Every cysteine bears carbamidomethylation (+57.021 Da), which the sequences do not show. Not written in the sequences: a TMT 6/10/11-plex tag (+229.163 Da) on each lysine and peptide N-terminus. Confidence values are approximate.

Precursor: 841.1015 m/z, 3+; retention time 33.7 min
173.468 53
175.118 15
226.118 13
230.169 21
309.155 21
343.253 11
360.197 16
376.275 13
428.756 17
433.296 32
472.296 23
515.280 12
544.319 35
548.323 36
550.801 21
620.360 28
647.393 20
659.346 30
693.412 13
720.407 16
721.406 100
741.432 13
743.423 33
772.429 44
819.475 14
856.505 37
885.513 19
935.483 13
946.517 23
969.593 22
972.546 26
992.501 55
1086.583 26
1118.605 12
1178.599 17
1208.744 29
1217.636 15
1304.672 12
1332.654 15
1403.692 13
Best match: YINTPQTAADMNSILDALGQR
Confidence: confident, 98%
Other possibilities: none close
Chemical formula: C105[13C]4H178N29[15N]O36S; Mass error: -0.7 ppm; Explained intensity: 48%; Bond coverage: 14 of 20; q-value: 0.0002; Source protein: Peptidase S33 tripeptidyl aminopeptidase-like C-terminal domain-containing protein (CTHT_0019240, G0S310)
Peak labels: y1 at 175.118 | y3 at 360.197 | y5 at 544.319 | y6 at 659.346 | y7 at 772.429 | y8 at 885.513 | y9 at 972.546 | y10 at 1086.583 | y11 at 1217.636 | y12 at 1332.654 | y13 at 1403.692 | b3 at 620.360 | b4 at 721.406 | b6 at 946.517 | b8 at 1118.605 | b10 at 1304.672 | a4 at 693.412 | PQ internal at 226.118 | whole tag at 230.169

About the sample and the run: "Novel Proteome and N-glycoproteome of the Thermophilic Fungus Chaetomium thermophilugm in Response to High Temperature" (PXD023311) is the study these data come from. In terms of species, the sample is from Thermochaetoides thermophila. Recorded for this sample: strain: CGMCC 3.17990; material: mycelium; medium: CCM medium; time: 3 days growth; temperature: 30, 50 and 55 °C mixed in one TMT set; fraction: 14. The proteins underwent trypsin digestion. The instrument in this experiment was Q Exactive Plus; ions were fragmented by HCD.